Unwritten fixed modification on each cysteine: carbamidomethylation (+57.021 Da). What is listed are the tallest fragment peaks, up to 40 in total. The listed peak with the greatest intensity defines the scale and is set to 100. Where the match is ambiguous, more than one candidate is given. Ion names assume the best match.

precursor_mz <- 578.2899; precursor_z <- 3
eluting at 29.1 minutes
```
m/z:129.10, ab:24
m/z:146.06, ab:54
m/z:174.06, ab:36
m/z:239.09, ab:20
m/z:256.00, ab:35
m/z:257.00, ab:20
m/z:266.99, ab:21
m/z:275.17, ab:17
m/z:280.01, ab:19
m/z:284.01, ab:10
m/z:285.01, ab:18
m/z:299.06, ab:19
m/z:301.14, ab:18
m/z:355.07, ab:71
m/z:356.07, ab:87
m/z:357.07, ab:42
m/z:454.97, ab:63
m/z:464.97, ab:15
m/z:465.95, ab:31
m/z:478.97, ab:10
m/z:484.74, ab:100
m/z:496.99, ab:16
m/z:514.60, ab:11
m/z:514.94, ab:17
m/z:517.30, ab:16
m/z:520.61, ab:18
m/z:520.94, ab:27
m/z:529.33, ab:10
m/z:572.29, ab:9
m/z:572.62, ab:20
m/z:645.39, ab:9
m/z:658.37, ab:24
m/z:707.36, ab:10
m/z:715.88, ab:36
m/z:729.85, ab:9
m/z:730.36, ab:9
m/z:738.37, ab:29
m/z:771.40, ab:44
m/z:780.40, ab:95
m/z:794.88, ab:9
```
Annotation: 275.17 = y3 +AGK, 517.30 = y5 +LE, 645.39 = y6 +K, 529.33 = y9++ +RQK, 658.37 = y11++ +EE, 715.88 = y12++ +D, 780.40 = y13++ +E, 520.61 = y13+++, 174.06 = b1 +[Acetyl]-M, 729.85 = b11++, 129.10 = y1-H2O, 771.40 = y13-H2O++, 146.06 = a1, 572.29 = precursor-H2O+++, 520.94 = y13+++ M+1
Shortlist:
* [Acetyl]-MEDEERQKKLEAGK 99%
Modifications: acetylation on the N-terminus; Calculated monoisotopic mass: 1731.8461 Da; Precursor mass error: +1.0 ppm; Protein's organism: Homo sapiens; Measured neutral mass: 1731.848 Da

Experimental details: Taxon: Homo sapiens. Proteolytic enzyme: trypsin. Spectra were acquired by HCD fragmentation.